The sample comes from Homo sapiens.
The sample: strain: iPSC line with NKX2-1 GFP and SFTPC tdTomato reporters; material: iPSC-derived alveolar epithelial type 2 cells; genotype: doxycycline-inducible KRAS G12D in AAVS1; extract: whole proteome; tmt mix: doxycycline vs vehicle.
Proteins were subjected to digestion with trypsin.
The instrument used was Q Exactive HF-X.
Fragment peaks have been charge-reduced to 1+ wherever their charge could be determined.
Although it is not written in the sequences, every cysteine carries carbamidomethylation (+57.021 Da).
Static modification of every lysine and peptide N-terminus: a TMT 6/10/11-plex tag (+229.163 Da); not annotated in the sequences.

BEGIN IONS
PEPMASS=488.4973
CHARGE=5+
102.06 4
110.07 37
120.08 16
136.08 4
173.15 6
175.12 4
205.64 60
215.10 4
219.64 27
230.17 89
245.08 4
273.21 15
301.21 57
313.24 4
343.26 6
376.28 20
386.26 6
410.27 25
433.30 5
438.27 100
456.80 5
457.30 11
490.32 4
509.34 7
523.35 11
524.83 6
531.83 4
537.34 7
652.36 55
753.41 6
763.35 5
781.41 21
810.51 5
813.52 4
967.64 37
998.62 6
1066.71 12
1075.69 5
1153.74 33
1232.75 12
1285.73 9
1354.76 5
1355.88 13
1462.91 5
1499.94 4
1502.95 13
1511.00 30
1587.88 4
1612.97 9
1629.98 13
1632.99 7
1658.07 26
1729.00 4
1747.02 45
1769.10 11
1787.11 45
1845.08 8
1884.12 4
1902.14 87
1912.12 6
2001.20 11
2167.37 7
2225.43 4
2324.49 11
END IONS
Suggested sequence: AHVDEFKSVSKFK, near certain, 99%
PTMs: only the fixed ones | Elemental formula: C102[13C]16H188N22[15N]4O28 | Monoisotopic mass: 2437.4505 Da | Precursor mass error: -0.1 ppm | Intensity explained: 72% | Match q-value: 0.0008 | Protein match: UTP--glucose-1-phosphate uridylyltransferase (UGP2, Q16851) | Location: 313-325 | Stretches of unproven order: S10-K11
Annotation:
376.28  y1 +K
523.35  y2 +F
967.64  y4 +SK
1066.71  y5 +V
1153.74  y6 +S
1511.00  y7 +K
1658.07  y8 +F
1787.11  y9 +E
1902.14  y10 +D
2001.20  y11 +V
301.21  b1 +A
438.27  b2 +H
219.64  b2^2
537.34  b3 +V
652.36  b4 +D
781.41  b5 +E
1285.73  b7 +FK
1769.10  y9-H2O
1884.12  y10-H2O
1354.76  b8-H2O
273.21  a1
410.27  a2
509.34  a3
753.41  a5
215.10  internal VD
245.08  internal DE
102.06  imm. E
110.07  imm. H
120.08  imm. F
230.17  intact tag